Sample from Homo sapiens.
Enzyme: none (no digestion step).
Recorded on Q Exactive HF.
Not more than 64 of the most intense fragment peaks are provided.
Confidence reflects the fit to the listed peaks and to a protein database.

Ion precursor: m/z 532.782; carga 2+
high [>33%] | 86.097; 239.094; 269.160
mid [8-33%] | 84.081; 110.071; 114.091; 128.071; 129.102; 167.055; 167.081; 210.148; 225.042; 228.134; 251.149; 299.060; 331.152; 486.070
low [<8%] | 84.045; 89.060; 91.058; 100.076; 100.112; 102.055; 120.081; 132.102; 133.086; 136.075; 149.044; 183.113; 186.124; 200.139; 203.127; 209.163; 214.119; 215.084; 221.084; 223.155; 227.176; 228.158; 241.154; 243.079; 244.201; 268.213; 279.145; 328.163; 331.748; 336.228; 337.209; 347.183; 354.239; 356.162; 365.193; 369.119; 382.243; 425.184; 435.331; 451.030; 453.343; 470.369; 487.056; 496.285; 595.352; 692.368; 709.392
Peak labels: {"y(1)+": 132.102, "y(2)+": 269.160, "y(3)+": 382.243, "y(4)+": 496.285, "y(5)+": 595.352, "y(6)+": 709.392, "b(2)+": 243.079, "b(3)+": 356.162, "y(1)-H2O+": 114.091, "y(2)-H2O+": 251.149, "y(6)-NH3+": 692.368, "a(1)+": 84.045, "a(2)+": 215.084, "a(3)+": 328.163, "int(NIH)": 365.193, "imm L/I": 86.097, "imm H": 110.071}
Putative IDs:
1. [Gln->pyro-Glu]-QMLNVNIHL 0.99
Calculated mass: 1063.5485 Da
Explained intensity: 40%
Bonds covered: 7 of 8
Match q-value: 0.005
Species: Homo sapiens
Measured neutral mass: 1063.549 Da
Order taken from the database: Q1-M2